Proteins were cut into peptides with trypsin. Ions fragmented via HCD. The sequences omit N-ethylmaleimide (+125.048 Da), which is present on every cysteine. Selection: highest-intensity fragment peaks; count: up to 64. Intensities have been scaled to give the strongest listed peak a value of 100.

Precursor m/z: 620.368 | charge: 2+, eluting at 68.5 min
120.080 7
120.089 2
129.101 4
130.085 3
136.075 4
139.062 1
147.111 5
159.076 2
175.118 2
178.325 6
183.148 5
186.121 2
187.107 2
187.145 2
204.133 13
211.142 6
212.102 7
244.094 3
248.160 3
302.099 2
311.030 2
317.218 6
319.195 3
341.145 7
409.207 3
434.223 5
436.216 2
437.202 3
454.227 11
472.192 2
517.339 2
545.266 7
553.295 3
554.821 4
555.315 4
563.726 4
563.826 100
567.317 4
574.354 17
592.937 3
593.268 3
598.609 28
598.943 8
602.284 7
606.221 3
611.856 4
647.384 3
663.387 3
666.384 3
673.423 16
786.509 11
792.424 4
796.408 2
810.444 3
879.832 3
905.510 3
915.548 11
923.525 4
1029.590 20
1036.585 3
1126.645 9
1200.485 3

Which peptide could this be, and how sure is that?
  IPNELVGSIIGK - 99%

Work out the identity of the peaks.
ion	m/z
y(11)++	563.826
y(10)	1029.590
y(6)	574.354
y(7)	673.423
y(2)	204.133
b(4)	454.227
y(9)	915.548
y(8)	786.509
y(11)	1126.645
int(PNE)	341.145
int(PN)	212.102
b(2)	211.142
y(3)	317.218
a(2)	183.148
y(1)	147.111
b(8)-H2O	792.424
y(11)-NH3++	555.315
b(5)	567.317
precursor-NH3++	611.856
b(9)	923.525
y(1)-H2O	129.101
y(11)-H2O++	554.821
b(8)	810.444
b(6)	666.384
b(4)-NH3	437.202
b(10)	1036.585
int(PNELV)	553.295
y(1)-NH3	130.085
b(9)-H2O	905.510
int(NE)	244.094
y(5)	517.339
y(2)-NH3	187.107
b(4)-H2O	436.216
y(2)-H2O	186.121

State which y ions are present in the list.
y1, y2, y3, y5, y6, y7, y8, y9, y10 and y11.

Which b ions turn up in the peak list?
b2, b4, b5, b6, b8, b9 and b10.